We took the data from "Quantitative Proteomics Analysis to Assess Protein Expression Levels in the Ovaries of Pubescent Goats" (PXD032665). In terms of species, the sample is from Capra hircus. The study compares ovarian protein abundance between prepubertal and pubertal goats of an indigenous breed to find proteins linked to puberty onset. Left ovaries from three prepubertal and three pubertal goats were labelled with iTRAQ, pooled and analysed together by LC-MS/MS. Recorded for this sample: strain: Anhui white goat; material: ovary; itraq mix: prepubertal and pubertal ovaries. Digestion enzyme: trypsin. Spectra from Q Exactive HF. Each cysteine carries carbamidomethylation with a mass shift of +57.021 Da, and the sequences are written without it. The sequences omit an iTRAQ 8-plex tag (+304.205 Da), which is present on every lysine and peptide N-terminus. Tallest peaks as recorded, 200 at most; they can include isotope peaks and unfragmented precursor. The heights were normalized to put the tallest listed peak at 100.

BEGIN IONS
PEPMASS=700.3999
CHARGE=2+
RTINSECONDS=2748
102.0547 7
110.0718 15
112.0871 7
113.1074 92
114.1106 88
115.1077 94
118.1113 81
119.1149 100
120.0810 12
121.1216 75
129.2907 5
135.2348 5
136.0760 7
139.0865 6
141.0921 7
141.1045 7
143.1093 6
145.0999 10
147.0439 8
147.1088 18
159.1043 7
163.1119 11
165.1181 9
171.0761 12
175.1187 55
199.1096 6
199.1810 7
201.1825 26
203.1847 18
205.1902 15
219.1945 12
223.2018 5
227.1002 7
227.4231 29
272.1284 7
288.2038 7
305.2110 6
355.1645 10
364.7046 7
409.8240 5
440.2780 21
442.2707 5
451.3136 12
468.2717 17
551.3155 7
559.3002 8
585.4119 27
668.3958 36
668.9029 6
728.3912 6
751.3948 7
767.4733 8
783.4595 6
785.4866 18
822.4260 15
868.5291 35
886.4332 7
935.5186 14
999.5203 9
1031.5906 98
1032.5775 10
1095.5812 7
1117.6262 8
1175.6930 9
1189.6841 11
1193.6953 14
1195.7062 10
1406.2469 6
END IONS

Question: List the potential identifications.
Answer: YM[Oxidation]AEALLLR, probability 99%

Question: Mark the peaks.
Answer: imm E at 102.0547, imm R-NH3 at 112.0871, reporter at 113.1074, reporter at 114.1106, reporter at 115.1077, reporter at 118.1113, reporter at 119.1149, reporter at 121.1216, imm Y at 136.0760, y1+ at 175.1187, y2+ at 288.2038, cleaved tag at 305.2110, a1+ at 440.2780, b1+ at 468.2717, b2-CH4SO+ at 551.3155, y5+ at 585.4119, b4-CH4SO+ at 751.3948, y7-H2O+ at 767.4733, y7+ at 785.4866, y8-CH4SO+ at 868.5291, b5+ at 886.4332, b6-CH4SO+ at 935.5186, b6+ at 999.5203

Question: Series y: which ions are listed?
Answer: y1, y2, y5 and y7.